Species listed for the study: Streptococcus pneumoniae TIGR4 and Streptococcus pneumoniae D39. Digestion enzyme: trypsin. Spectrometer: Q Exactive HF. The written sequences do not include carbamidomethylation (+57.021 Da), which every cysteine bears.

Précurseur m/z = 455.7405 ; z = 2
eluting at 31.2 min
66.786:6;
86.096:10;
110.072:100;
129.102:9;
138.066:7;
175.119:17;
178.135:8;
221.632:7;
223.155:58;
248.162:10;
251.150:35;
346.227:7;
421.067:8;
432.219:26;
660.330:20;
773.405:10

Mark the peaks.
* 175.119 = y1
* 432.219 = y3
* 660.330 = y5
* 251.150 = b2
* 346.227 = b3-H2O
* 223.155 = a2
* 86.096 = immonium L/I
* 110.072 = immonium H

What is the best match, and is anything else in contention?
HLIDQER 99%